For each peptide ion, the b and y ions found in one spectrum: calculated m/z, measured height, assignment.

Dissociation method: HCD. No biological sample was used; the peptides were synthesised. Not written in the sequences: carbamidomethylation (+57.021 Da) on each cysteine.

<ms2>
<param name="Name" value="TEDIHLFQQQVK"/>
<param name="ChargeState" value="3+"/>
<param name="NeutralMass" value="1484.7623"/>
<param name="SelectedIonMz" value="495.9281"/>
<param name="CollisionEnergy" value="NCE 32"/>
<mz>1112.54 1027.57 984.48 890.51 856.42 777.43 709.35 692.86 630.36 628.34 596.27 570.83 556.77 514.29 502.30 492.74 459.21 389.22 374.24 355.18 346.12 298.64 246.18 231.10 147.11</mz>
<height>1 14 2 62 3 88 5 41 28 56 12 28 2 100 18 2 2 3 11 3 10 6 19 32 29</height>
<ann>"b9" "y8" "b8" "y7" "b7" "y6" "b6" "y11^2" "y5" "y10^2" "b5" "y9^2" "b9^2" "y8^2" "y4" "b8^2" "b4" "y6^2" "y3" "b6^2" "b3" "b5^2" "y2" "b2" "y1"</ann>
</ms2>

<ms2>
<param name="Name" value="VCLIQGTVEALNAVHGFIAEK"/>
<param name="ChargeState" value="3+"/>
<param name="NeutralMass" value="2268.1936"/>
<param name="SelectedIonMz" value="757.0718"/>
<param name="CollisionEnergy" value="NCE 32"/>
<mz>1655.88 1598.85 1497.81 1398.74 1269.69 1198.66 1085.57 1005.55 997.53 971.53 949.01 900.49 892.47 828.44 803.42 801.43 799.93 772.40 749.41 699.87 671.35 664.37 635.35 614.33 607.34 599.83 543.29 486.27 460.28 401.22 373.19 347.19 276.16 260.11 147.11</mz>
<height>5 1 4 14 15 13 24 7 3 13 13 12 19 28 2 32 4 1 8 7 2 24 5 3 4 3 3 10 8 4 75 18 8 100 10</height>
<ann>"y16" "y15" "y14" "y13" "y12" "y11" "y10" "y19^2" "b19^2" "y9" "y18^2" "y8" "y17^2" "y16^2" "b15^2" "y7" "y15^2" "b7" "y14^2" "y13^2" "b6" "y6" "y12^2" "b5" "y5" "y11^2" "y10^2" "b4" "y4" "y7^2" "b3" "y3" "y2" "b2" "y1"</ann>
</ms2>

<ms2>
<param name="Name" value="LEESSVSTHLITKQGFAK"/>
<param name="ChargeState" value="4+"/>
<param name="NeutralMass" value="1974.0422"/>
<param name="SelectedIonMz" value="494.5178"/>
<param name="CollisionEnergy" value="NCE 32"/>
<mz>1142.67 1005.61 892.53 866.97 802.44 779.44 758.93 715.41 678.39 665.88 622.36 610.32 578.31 571.84 550.30 535.30 506.29 503.31 446.77 444.25 422.24 415.24 390.22 372.18 365.22 339.70 275.65 243.13 218.15 183.11 147.11</mz>
<height>2 14 17 2 28 27 32 33 9 100 17 1 2 24 15 6 7 5 4 5 11 2 5 3 3 1 1 42 7 4 19</height>
<ann>"y10" "y9" "y8" "y16^2" "y15^2" "y7" "y14^2" "y13^2" "y6" "y12^2" "y11^2" "b17^3" "y16^3" "y10^2" "y5" "y15^3" "y14^3" "y9^2" "y8^2" "y12^3" "y4" "y11^3" "y7^2" "b3" "y3" "y6^2" "y5^2" "b2" "y2" "y3^2" "y1"</ann>
</ms2>

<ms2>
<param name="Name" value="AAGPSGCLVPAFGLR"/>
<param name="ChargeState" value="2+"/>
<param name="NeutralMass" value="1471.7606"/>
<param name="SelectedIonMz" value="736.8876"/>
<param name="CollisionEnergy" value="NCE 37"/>
<mz>1330.69 1273.67 1176.62 1089.59 1032.57 872.54 759.45 660.38 637.34 563.33 492.29 345.22 200.10 175.12 143.08</mz>
<height>3 4 26 30 17 26 29 100 2 3 5 4 2 9 4</height>
<ann>"y13" "y12" "y11" "y10" "y9" "y8" "y7" "y6" "y12^2" "y5" "y4" "y3" "b3" "y1" "b2"</ann>
</ms2>

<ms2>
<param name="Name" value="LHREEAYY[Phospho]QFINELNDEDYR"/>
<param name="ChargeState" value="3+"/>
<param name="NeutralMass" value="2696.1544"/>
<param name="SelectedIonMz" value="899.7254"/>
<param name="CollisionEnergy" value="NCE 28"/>
<mz>1530.68 1427.64 1417.59 1280.58 1270.53 1167.49 1142.47 1053.45 924.41 899.44 887.39 822.86 811.32 765.84 736.37 709.30 697.28 665.34 635.77 582.25 571.74 450.22 338.18</mz>
<height>5 4 18 21 17 85 17 22 47 41 24 15 40 22 10 66 12 4 100 9 31 4 30</height>
<ann>"b11" "y11" "b10" "y10" "b9" "y9" "b8" "y8" "y7" "b7" "b13^2" "b12^2" "y6" "b11^2" "b6" "b10^2" "y5" "b5" "b9^2" "y4" "b8^2" "b7^2" "y2"</ann>
</ms2>